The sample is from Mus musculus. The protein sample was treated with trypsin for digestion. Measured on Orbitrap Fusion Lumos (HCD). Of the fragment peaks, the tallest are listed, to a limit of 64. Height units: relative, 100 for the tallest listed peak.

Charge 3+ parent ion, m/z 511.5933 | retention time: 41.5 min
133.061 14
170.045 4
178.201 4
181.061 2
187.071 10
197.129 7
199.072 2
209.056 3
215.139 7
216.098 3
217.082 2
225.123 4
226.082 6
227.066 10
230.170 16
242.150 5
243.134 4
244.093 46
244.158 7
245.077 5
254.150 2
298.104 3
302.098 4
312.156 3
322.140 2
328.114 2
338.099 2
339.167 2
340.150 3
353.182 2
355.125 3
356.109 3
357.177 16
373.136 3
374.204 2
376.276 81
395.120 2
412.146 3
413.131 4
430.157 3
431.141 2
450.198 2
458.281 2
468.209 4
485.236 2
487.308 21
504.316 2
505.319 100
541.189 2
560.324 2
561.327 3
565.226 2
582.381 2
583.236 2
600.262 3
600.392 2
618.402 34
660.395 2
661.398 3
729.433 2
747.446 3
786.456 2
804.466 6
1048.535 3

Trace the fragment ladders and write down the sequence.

The precursor appears at m/z 511.5933 with charge 3+; its neutral mass is 1531.758 Da.

y ladder, read from the C-terminal end, beginning with water plus a proton (19.018):
y1 376.276: +357.258 = K(+229.16)
y2 505.319: +129.043 = E
y3 618.402: +113.083 = L/I
y4 747.446: +129.044 = E
y5 804.466: +57.020 = G
y7 1048.535: +244.069 = a gap that could be D + E, or M(+15.99) + P
Between the last y ion and the whole peptide (MH+): 484.23 = a gap of unknown composition

b fragments, read from the N-terminus, starting with one proton (1.007):
b2 244.093: +243.086 = a gap that could be D + Q, or E + N, or G + W
b3 357.177: +113.084 = L/I
b4 485.236: +128.059 = Q
b5 600.262: +115.026 = D

The complement of y 804.466 lies 129.04 from b 600.262: E

Together the steps give <gap 243.086>LQDEGELEK[TMT6plex], with each open stretch written as its mass. L = Leu or Ile.

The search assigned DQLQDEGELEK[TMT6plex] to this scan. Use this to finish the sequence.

243.086: DQ, 243.086 by calculation
Its calculated mass is 1531.757 Da, and the precursor gives 1531.758.

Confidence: confident
Marked peaks: int. EG at 187.071 | int. EL-CO at 215.139 | a2 at 216.098 | int. DE-CO at 217.082 | int. EL-H2O at 225.123 | b2-H2O at 226.082 | b2-NH3 at 227.066 | whole tag at 230.170 | int. QL at 242.150 | int. EL at 243.134 | b2 at 244.093 | y2-H2O++ at 244.158 | int. DE at 245.077 | int. DEG at 302.098 | b3-H2O at 339.167 | b3-NH3 at 340.150 | int. QDE-H2O at 355.125 | b3 at 357.177 | int. QDE at 373.136 | y1 at 376.276 | int. QDEG at 430.157 | int. DEGE at 431.141 | b4-NH3 at 468.209 | b4 at 485.236 | y2-H2O at 487.308 | y2 at 505.319 | b5-NH3 at 583.236 | b5 at 600.262 | y3-H2O at 600.392 | y3 at 618.402 | y4-H2O at 729.433 | y4 at 747.446 | y5-H2O at 786.456 | y5 at 804.466 | y7 at 1048.535